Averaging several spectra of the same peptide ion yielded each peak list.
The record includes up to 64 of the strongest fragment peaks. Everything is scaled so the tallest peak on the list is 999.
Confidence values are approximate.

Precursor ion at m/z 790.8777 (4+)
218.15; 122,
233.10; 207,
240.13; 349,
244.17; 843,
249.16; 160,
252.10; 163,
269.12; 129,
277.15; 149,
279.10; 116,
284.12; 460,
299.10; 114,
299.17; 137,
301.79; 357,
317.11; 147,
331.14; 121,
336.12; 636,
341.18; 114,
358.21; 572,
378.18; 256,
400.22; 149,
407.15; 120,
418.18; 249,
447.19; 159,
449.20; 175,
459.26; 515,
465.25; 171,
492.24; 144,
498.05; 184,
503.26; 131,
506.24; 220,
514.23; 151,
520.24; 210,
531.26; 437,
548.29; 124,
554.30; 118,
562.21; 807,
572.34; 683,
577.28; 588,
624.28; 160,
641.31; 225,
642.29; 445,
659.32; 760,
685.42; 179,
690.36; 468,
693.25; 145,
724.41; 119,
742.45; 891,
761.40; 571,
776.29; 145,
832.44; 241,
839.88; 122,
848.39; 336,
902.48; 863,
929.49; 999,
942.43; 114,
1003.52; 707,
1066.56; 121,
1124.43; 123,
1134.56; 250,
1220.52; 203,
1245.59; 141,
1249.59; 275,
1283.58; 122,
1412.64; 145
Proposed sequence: GDYLAYSEEEHPVALQLGGSDPAALAQC[Carbamidomethyl]AK
Estimated confidence: highly likely, 90%
Elemental formula: C137H210N36O48S | Calculated monoisotopic mass: 3159.4819 Da | Cleavages seen: 12 of 29
Explained peaks: 218.15 is y2, 378.18 is y3, 506.24 is y4, 577.28 is y5, 690.36 is y6, 761.40 is y7, 832.44 is y8, 929.49 is y9, 465.25 is y9 2+, 1245.59 is y13, 336.12 is b3, 449.20 is b4, 520.24 is b5, 492.24 is a5, 240.13 is internal PAA, 284.12 is internal DPA, 299.17 is internal QLG, 317.11 is internal GGSD

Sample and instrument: Taxon: Escherichia coli. Fragment ions were generated by HCD.